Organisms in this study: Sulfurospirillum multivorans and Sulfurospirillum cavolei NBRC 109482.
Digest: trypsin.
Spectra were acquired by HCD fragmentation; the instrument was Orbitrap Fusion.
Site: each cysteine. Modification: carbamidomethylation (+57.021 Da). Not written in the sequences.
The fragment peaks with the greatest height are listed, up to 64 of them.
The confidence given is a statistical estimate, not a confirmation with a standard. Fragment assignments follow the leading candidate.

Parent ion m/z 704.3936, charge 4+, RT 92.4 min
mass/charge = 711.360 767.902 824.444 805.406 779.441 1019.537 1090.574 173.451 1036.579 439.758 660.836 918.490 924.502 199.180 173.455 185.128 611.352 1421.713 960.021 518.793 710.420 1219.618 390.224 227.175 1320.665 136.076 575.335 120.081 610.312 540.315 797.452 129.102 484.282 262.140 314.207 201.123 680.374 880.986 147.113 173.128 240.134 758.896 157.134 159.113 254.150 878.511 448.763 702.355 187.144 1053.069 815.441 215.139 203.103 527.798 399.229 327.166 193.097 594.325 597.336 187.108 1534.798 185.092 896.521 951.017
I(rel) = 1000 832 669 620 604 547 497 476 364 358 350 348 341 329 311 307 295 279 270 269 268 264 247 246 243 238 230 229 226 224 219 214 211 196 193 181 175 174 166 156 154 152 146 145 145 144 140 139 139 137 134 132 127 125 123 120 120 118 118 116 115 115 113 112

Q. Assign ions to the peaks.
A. 147.113 -> y1 +K, 262.140 -> y2 +D, 805.406 -> y7, 918.490 -> y8 +I, 1019.537 -> y9 +T, 1090.574 -> y10 +A, 1219.618 -> y11 +E, 610.312 -> y11(2+), 1320.665 -> y12 +T, 660.836 -> y12(2+), 1421.713 -> y13 +T, 711.360 -> y13(2+), 1534.798 -> y14 +L, 767.902 -> y14(2+), 824.444 -> y15(2+) +L, 880.986 -> y16(2+) +L, 924.502 -> y17(2+) +S, 960.021 -> y18(2+) +A, 1053.069 -> y20(2+) +SV, 185.128 -> b2 +IA, 540.315 -> b5 +LQN, 611.352 -> b6 +A, 710.420 -> b7 +V, 797.452 -> b8 +S, 896.521 -> b9 +V, 129.102 -> y1-H2O, 702.355 -> y13-H2O(2+), 758.896 -> y14-H2O(2+), 815.441 -> y15-H2O(2+), 951.017 -> y18-H2O(2+), 594.325 -> b6-NH3, 779.441 -> b8-H2O, 878.511 -> b9-H2O, 1036.579 -> b11-H2O, 157.134 -> a2, 159.113 -> internal VS-CO, 173.128 -> internal SL-CO, 185.092 -> internal TT-H2O, 187.108 -> internal VS, 187.144 -> internal LT-CO, 199.180 -> internal LL-CO, 201.123 -> internal SL, 203.103 -> internal TT, 215.139 -> internal LT, 227.175 -> internal LL, 314.207 -> internal SLL

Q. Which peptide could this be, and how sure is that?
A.
* IALQNAVSVASLLLTTEATITNAKEDK (0.99)